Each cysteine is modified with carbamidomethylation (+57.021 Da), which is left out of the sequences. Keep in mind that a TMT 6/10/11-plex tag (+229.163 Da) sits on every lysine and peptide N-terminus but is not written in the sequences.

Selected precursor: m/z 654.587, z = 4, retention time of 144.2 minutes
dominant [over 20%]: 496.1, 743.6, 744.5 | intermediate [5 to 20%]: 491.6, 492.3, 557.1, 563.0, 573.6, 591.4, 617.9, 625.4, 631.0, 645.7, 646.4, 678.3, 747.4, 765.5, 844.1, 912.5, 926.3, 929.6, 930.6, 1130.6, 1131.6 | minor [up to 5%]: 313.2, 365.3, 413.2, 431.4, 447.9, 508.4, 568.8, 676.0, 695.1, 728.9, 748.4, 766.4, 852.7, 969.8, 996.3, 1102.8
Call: VYVSSFW[+31.9898]PQDYKPDTHR
Match probability: 0.90
Modified residues: dioxidation on W7; Chemical formula: C115[13C]8H177N27[15N]2O34; Protein match: Sarcalumenin (Srl, Q7TQ48); Species: Mus musculus; Order taken from the database: V1-Y2, D10-K12, P13-D14, T15-R17
Marked peaks: y5^2 (313.2), y3 (413.2), b2 (492.3), y10^3 (496.1), b3 (591.4), y12^3 (617.9), y5 (625.4), y8^2 (631.0), y9^2 (695.1), y10^2 (743.6), b5-H2O (747.4), b5-H2O+i (748.4), b5 (765.5), b5+i (766.4), y11-NH3^2 (844.1), y11^2 (852.7), b6 (912.5), y12^2 (926.3), b7 (1130.6), b7+i (1131.6)

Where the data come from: Organism of origin: Mus musculus. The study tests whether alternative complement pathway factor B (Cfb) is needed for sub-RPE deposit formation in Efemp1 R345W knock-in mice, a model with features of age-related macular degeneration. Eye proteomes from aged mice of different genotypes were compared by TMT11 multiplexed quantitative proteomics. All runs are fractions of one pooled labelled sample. The proteins had been digested by trypsin. The measurements used Orbitrap Fusion Lumos as the mass spectrometer and CID for fragmentation. Expect fragment mass errors of up to 0.5 m/z.